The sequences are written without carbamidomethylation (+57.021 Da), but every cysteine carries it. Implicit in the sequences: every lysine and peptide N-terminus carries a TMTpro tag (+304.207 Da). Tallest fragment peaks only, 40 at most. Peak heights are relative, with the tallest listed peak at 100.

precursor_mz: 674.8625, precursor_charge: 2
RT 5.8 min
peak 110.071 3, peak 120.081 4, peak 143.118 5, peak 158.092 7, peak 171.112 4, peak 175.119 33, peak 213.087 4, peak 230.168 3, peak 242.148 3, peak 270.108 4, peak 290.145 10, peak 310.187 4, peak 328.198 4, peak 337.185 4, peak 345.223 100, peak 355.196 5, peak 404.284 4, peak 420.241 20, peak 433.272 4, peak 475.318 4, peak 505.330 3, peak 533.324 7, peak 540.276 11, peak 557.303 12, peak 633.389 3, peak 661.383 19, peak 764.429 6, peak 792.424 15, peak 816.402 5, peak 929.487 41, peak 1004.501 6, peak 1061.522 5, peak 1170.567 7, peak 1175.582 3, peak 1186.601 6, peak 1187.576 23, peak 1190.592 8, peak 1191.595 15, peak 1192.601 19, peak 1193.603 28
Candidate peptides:
  DIQMPDGIR, probability 0.99
Matched intensity: 67%
Bonds covered: 7 of 8
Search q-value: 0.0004
From protein: Cytoplasmic dynein 1 heavy chain 1 (DYNC1H1, Q14204)
Position in protein: 4293-4301
Organism: Homo sapiens
Ion assignments: 143.118 = internal-GI-28 | 158.092 = y1-17 | 171.112 = internal-GI | 175.119 = y1 | 213.087 = internal-PD | 242.148 = internal-IQ | 270.108 = internal-PDG | 328.198 = y3-17 | 345.223 = y3 | 420.241 = b1 | 505.330 = a2 | 533.324 = b2 | 540.276 = y5-17 | 557.303 = y5 | 633.389 = a3 | 661.383 = b3 | 764.429 = a4 | 792.424 = b4 | 816.402 = y7 | 929.487 = y8 | 1004.501 = b6 | 1061.522 = b7

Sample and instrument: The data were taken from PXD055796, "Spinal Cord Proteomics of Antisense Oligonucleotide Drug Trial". The sample comes from Homo sapiens. Sample details: run type: fraction series; material: spinal cord tissue; extract: high-pH reversed-phase peptide fraction; fraction: 62. Proteins were subjected to digestion with trypsin. How were the spectra acquired? On Orbitrap Astral, using HCD.